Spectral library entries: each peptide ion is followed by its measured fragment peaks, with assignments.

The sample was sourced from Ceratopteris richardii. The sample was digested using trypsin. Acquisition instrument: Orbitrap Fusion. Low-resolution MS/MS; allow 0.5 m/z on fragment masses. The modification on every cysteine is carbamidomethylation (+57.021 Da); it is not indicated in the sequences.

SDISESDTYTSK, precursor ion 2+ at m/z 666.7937
#1 657.95 ... 100 precursor-H2O++
#2 429.07 ... 82
#3 649.29 ... 79
#4 1017.36 ... 59 y(9)+
#5 565.88 ... 58 y(10)++
#6 801.37 ... 54 y(7)+
#7 802.41 ... 42
#8 1018.46 ... 38 y(9)+ isotope
#9 658.71 ... 36
#10 931.40 ... 28
#11 429.99 ... 28
#12 930.41 ... 23 y(8)+
#13 1019.39 ... 23
#14 650.03 ... 22
#15 656.11 ... 20
#16 341.15 ... 19
#17 403.14 ... 18 b(4)+
#18 358.77 ... 16
#19 532.20 ... 16 b(5)+
#20 1130.61 ... 15 y(10)+
#21 651.31 ... 15
#22 631.25 ... 15
#23 655.23 ... 15
#24 568.33 ... 14
#25 501.41 ... 14
#26 479.76 ... 14
#27 711.07 ... 13
#28 1099.28 ... 13
#29 574.00 ... 12
#30 639.76 ... 12
#31 335.08 ... 12 y(3)+
#32 514.25 ... 12 b(5)-H2O+
#33 706.74 ... 11
#34 716.25 ... 11 b(7)-H2O+
#35 640.66 ... 11
#36 648.52 ... 11
#37 1000.46 ... 10
#38 625.56 ... 10
#39 503.38 ... 10
#40 571.30 ... 10
#41 401.22 ... 9 y(7)++
#42 835.31 ... 9 b(8)+
#43 748.27 ... 9
#44 652.47 ... 9
#45 932.42 ... 9
#46 557.14 ... 9
#47 430.95 ... 9
#48 419.17 ... 9
#49 643.05 ... 9
#50 654.11 ... 9
#51 714.39 ... 8 y(6)+
#52 385.33 ... 8
#53 567.51 ... 8
#54 806.55 ... 8
#55 685.30 ... 8
#56 489.30 ... 8
#57 591.18 ... 8 a(6)+
#58 507.02 ... 8
#59 316.01 ... 7 b(3)+
#60 371.39 ... 7
#61 659.47 ... 6
#62 642.01 ... 6
#63 610.12 ... 6
#64 582.33 ... 6 y(5)-NH3+
Estimated probability: 99%